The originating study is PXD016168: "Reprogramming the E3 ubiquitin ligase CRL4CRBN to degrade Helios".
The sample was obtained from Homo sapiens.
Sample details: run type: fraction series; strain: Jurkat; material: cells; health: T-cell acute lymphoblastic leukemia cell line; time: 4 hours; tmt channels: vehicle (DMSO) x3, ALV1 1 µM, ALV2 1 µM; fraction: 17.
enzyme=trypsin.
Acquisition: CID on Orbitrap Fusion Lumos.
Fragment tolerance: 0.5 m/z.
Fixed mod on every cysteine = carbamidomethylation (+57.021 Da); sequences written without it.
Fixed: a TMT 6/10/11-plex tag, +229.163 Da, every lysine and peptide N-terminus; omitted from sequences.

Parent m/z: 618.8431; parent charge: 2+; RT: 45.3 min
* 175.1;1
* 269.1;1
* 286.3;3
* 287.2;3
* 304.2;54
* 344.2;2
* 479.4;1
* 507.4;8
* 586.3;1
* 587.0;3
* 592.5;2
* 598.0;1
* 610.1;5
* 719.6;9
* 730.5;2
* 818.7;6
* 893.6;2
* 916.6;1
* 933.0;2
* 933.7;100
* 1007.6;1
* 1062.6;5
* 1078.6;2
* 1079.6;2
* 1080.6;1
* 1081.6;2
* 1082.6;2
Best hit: NYIVVDER (prob. 0.99)
Modifications: only the fixed ones | Formula: C52[13C]4H90N13[15N]O17 | Error: +0.3 ppm | Intensity explained: 88% | Bonds covered: 6 of 7 | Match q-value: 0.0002 | Organism: Homo sapiens | Neutral mass: 1235.672 Da | Order not shown by the fragments: I3-V4
Fragment assignments: 286.3 y2-18 | 304.2 y2 | 344.2 b1 | 479.4 a2 | 507.4 b2 | 592.5 a3 | 610.1 parent-18^2+ | 719.6 b4 | 818.7 b5 | 893.6 y7 | 933.7 b6 | 1062.6 b7